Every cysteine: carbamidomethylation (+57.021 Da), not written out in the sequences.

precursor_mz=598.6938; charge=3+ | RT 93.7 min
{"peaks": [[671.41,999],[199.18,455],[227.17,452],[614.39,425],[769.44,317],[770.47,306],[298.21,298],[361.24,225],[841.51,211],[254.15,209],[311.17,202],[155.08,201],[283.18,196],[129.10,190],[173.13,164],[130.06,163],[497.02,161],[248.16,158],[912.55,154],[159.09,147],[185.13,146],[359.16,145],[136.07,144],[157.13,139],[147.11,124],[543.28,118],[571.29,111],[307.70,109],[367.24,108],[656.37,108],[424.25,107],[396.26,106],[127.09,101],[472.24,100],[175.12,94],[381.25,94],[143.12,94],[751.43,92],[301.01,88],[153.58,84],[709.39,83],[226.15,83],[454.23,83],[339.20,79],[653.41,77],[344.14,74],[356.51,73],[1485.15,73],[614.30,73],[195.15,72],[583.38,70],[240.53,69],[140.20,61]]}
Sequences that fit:
#1 LLALTAADIAAVGPGVLTK (99%)
Modifications: none | Formula: C82H144N20O24 | Monoisotopic mass: 1793.0662 Da | Error: -3.7 ppm | Intensity explained: 65% | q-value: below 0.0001 | Source protein: Bifunctional uridylyltransferase/uridylyl-removing enzyme (glnD, A0A0K2GAR8) | Species: Nitrospira moscoviensis | Neutral mass: 1793.060 Da
Peak annotations:
mz,ion
147.11,y1
248.16,y2
361.24,y3
614.39,y6
307.70,y6^2+
671.41,y7
770.47,y8
841.51,y9
912.55,y10
227.17,b2
298.21,b3
583.38,b6
769.44,b8
129.10,y1-H2O
751.43,b8-H2O
199.18,a2
127.09,internal GP-CO
155.08,internal GP
157.13,internal LA-CO
185.13,internal LA
254.15,internal VGP
311.17,internal VGPG
367.24,internal PGVL

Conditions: This one is from Nitrospira moscoviensis. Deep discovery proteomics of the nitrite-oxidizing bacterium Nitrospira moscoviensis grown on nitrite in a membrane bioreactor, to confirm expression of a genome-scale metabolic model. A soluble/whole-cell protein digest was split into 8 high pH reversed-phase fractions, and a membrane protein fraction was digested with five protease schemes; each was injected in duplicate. Experimental condition: run type: fraction series; strain: M-1; genome: NZ_CP011801.1; material: cells; medium: NOB mineral salts medium with nitrite; setting: membrane bioreactor, steady state; extract: soluble protein fraction, high pH reversed-phase fractionated; fraction: high pH fraction 8. Proteolysis: trypsin. The peptides were measured on Q Exactive.